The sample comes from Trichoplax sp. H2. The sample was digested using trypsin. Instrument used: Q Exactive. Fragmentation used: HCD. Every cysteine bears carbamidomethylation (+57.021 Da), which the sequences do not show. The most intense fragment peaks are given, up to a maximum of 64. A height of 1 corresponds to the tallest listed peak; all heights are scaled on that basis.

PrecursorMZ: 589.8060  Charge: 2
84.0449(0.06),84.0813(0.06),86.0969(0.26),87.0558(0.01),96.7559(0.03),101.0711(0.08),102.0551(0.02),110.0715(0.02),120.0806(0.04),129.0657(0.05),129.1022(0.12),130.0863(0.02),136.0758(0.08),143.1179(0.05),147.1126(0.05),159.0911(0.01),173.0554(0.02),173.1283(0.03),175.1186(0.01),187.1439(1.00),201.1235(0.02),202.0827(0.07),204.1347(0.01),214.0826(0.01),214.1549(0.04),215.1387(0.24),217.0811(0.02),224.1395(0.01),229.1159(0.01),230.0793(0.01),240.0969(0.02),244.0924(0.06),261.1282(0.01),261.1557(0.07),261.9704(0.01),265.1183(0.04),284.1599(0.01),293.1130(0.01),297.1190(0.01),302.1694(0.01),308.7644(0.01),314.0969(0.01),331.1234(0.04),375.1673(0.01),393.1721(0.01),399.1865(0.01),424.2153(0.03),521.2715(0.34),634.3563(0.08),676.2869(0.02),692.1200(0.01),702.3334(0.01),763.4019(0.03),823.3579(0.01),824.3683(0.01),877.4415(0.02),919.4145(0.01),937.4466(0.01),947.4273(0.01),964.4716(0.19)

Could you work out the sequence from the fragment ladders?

The neutral mass is 1177.597 Da for the 2+ precursor at m/z 589.8060.

y series, read from the C-terminus, beginning at water plus a proton (19.018):
y1 147.1126: +128.0948 = K
y2 204.1347: +57.0221 = G
y3 261.1557: +57.0210 = G
y4 424.2153: +163.0596 = Y
y5 521.2715: +97.0562 = P
y6 634.3563: +113.0848 = L/I
y7 763.4019: +129.0456 = E
y8 877.4415: +114.0396 = N
y9 964.4716: +87.0301 = S
What is left from the last y ion to MH+: 214.13 = a gap that may be L/I + T (this step gives no order)

From the N-terminus, the b series, with one proton (1.007) as its origin:
b2 215.1387: +214.1314 = a gap that may be L/I + T (this step gives no order)
b3 302.1694: +87.0307 = S

Sequence with mass gaps: <214.1314>SNELPYGGK. Leu and Ile weigh the same, so both are written L.

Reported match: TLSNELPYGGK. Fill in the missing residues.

Gap 214.1314 -> TL (214.132)
The whole peptide comes to 1177.598 Da, against 1177.597 measured.

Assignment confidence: confident
Peaks accounted for: {"a2": 187.14, "y5": 521.27, "Imm-L/I": 86.10, "b2": 215.14, "y9": 964.47, "y1-H2O": 129.10, "Imm-Y": 136.08, "y6": 634.36, "y3": 261.16, "SN internal": 202.08, "NE internal": 244.09, "Imm-E-H2O": 84.04, "Imm-K-NH3": 84.08, "y1": 147.11, "SNE internal": 331.12, "LS-CO internal": 173.13, "y4": 424.22, "y7": 763.40, "LS internal": 201.12, "y1-NH3": 130.09, "y8": 877.44, "Imm-E": 102.06, "b3": 302.17, "b4-NH3": 399.19, "b3-H2O": 284.16, "PYGG internal": 375.17, "y2": 204.13, "Imm-N": 87.06}